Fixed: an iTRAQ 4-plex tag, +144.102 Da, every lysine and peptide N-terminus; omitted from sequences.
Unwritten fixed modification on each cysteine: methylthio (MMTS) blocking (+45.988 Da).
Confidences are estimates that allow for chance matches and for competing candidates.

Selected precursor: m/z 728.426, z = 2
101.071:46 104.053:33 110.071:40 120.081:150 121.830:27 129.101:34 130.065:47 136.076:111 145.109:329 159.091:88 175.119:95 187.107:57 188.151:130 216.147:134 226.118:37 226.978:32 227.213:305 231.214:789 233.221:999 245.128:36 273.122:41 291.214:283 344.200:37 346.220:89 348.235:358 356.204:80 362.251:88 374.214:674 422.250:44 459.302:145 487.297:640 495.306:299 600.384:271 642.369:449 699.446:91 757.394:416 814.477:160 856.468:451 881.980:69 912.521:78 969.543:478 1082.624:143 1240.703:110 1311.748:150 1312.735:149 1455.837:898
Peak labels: {"120.081": "immonium F", "145.109": "cleaved tag", "188.151": "a1", "216.147": "b1", "291.214": "y1", "346.220": "a3", "348.235": "y2", "356.204": "b3-H2O", "374.214": "b3", "459.302": "a4", "487.297": "b4", "495.306": "y3", "600.384": "b5", "642.369": "y4", "699.446": "b6", "757.394": "y5", "814.477": "b7", "856.468": "y6", "969.543": "y7", "1082.624": "y8", "1240.703": "y10", "1455.837": "prec"}
Top hit: ASALLVDFFGK
P(correct): 0.99
Modifications: only the fixed ones; Elemental formula: C64[13C]6H110N14[15N]2O17; Explained intensity: 66%; Bond coverage: 9 of 10; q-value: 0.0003; Observed mass: 1454.837 Da

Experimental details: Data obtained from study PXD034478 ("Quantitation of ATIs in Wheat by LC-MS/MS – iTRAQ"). Species listed for the study: Triticum aestivum and Triticum turgidum subsp. durum. Conditions of this sample: material: wholemeal flour (grain); extract: total extractable protein (50% 1-propanol, Tris-HCl, DTT), tryptic peptides; itraq mix: control cultivar (114, 116) and ATI-silenced line (115, 117). Protease used: trypsin. Run on Q Exactive HF.